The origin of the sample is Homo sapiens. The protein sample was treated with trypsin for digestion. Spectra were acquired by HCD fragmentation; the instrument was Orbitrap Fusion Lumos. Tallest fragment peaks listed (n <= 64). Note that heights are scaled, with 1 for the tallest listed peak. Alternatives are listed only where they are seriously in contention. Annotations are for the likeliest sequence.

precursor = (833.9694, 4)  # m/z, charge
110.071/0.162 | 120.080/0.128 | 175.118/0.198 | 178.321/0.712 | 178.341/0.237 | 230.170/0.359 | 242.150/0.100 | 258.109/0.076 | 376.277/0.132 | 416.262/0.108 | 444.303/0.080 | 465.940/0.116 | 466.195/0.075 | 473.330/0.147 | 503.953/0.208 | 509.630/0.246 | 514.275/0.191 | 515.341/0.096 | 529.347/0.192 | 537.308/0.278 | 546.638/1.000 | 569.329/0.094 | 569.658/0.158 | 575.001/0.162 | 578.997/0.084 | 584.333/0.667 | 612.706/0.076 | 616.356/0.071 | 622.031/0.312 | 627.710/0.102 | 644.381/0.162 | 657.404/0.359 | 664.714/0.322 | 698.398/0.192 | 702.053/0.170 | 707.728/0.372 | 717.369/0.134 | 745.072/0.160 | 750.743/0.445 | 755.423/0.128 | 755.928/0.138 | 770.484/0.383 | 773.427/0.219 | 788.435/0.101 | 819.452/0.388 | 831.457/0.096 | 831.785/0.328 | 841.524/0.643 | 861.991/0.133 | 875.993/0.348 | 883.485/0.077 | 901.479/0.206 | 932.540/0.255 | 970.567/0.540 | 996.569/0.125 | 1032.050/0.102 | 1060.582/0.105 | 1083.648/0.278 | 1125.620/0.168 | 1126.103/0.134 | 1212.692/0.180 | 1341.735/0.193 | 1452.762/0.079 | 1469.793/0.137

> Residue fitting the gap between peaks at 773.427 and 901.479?
A residue mass of 128.059, that of glutamine (Q), matches the observed gap of 128.052.

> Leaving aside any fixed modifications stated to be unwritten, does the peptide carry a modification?
Yes: a TMT 6/10/11-plex tag on the N-terminus and a TMT 6/10/11-plex tag on K8.

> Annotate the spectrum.
| m/z | ion |
|---|---|
| 546.638 | b10+++ |
| 584.333 | b11+++ |
| 841.524 | y7 |
| 970.567 | y8 |
| 750.743 | b15+++ |
| 819.452 | b10++ |
| 770.484 | y6 |
| 707.728 | b14+++ |
| 657.404 | y5 |
| 230.170 | cleaved tag |
| 875.993 | b11++ |
| 664.714 | b13+++ |
| 622.031 | b12+++ |
| 1083.648 | y9 |
| 932.540 | b12++ |
| 773.427 | b5 |
| 503.953 | b9+++ |
| 901.479 | b6 |
| 175.118 | y1 |
| 1341.735 | y11 |
| 698.398 | b8++ |
| 529.347 | y4 |
| 1212.692 | y10 |
| 1125.620 | b15++ |
| 644.381 | b4 |
| 110.071 | Imm-H |
| 755.928 | b9++ 13C |
| 1469.793 | y12 |
| 755.423 | b9++ |
| 996.569 | b13++ |
| 465.940 | b8+++ |
| 416.262 | y3 |
| 788.435 | b16+++ |
| 242.150 | QL internal |
| 831.457 | b17+++ |
| 515.341 | b3 |
| 444.303 | b2 |
| 1452.762 | y12-NH3 |
| 883.485 | b6-H2O |
| 258.109 | EQ internal |

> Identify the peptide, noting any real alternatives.
[TMT6plex]-TLAEEQHK[TMT6plex]NQLLQEELEALQLQLR
Estimated confidence: almost certain

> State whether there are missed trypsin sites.
The missed-cleavage count is 1, with no cut after K8.